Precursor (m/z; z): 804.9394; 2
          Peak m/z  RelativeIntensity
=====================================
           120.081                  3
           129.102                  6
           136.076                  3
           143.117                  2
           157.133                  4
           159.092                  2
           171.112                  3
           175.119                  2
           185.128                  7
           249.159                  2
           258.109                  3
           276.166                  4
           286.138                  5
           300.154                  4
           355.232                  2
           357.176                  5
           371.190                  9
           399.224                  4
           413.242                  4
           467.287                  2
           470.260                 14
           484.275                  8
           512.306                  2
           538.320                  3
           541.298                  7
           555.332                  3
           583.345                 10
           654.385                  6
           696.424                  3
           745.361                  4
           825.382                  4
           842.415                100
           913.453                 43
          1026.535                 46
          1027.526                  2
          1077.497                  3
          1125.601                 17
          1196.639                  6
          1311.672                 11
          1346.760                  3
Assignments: [(175.12, "y1"), (276.17, "y2"), (745.36, "y6"), (842.42, "y7"), (913.45, "y8"), (1026.54, "y9"), (1125.60, "y10"), (1196.64, "y11"), (1311.67, "y12"), (185.13, "b2"), (413.24, "b4"), (484.28, "b5"), (583.35, "b6"), (696.42, "b7"), (825.38, "y7-NH3"), (157.13, "a2"), (143.12, "int. AV-CO"), (171.11, "int. AV"), (286.14, "int. DAV"), (300.15, "int. IDA"), (355.23, "int. AVLA"), (399.22, "int. IDAV"), (159.09, "imm. W")]
Peptide candidates:
#1 ALIDAVLAPGPWETR	very strong
Modified residues: none
Molecular formula: C74H117N19O21
Calculated monoisotopic mass: 1607.8671 Da
Error: -1.8 ppm
Protein match: Importin N-terminal domain-containing protein (SMACR_04482, A0A8S9A044)
Location: 676-690
Neutral mass: 1607.864 Da

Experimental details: In terms of species, the sample is from Sordaria macrospora. Experimental condition: strain: R19027 (wild type); genotype: wild type; genome: PRJNA391581; material: mycelium; time: 7 days; medium: BMM liquid medium; method: trypsin digestion, pH 8. Protease used: trypsin.